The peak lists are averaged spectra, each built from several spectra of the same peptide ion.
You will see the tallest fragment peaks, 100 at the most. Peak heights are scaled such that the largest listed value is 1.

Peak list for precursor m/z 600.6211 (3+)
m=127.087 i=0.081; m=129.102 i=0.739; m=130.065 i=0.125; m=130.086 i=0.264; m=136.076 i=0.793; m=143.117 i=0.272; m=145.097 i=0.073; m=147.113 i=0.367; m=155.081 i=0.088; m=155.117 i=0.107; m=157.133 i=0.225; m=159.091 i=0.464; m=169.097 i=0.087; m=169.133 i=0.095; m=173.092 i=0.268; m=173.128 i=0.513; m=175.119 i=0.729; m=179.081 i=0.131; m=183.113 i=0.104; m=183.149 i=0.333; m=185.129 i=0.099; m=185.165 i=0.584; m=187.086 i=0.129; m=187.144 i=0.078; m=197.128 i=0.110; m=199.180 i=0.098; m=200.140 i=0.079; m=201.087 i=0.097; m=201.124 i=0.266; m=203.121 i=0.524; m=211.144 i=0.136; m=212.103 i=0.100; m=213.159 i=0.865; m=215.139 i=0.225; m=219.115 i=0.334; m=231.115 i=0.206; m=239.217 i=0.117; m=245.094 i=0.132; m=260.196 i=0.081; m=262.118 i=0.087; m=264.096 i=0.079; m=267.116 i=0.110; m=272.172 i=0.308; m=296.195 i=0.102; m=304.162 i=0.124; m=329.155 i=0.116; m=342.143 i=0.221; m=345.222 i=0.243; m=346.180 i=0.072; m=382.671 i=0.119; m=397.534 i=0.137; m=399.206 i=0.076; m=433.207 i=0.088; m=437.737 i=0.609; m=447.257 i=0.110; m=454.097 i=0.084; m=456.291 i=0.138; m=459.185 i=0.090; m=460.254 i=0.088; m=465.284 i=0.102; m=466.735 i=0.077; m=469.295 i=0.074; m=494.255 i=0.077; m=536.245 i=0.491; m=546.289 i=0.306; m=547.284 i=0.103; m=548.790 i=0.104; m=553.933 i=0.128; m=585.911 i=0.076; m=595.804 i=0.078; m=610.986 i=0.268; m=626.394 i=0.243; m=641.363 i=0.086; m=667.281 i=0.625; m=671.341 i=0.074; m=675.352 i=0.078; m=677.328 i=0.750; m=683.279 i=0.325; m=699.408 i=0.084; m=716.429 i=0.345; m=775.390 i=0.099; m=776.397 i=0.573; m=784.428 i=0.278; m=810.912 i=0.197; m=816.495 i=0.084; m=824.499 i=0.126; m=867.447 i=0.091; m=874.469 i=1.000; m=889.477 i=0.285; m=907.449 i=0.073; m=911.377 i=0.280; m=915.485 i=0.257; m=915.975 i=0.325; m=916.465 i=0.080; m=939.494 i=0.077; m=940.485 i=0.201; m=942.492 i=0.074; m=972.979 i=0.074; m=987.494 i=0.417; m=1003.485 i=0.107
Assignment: RYTDMPM(ox)LVMLEER
Match confidence: medium
Alternatives: RYTDM(ox)PMLVMLEER, very low
Source protein: Respiratory nitrate reductase 1 alpha chain (narG, P09152)
Location: 333-346
Explained peaks, taking the likeliest candidate: y1 175.119, y2 304.162, y3 433.207, y4 546.289, y5 677.328, y6 776.397, y7 889.477, b4 536.245, b5 667.281, b6^2 382.671, b7 911.377, immonium Y 136.076, y4 iso1 547.284

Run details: Sampled organism(s): Escherichia coli. Frag. method: HCD.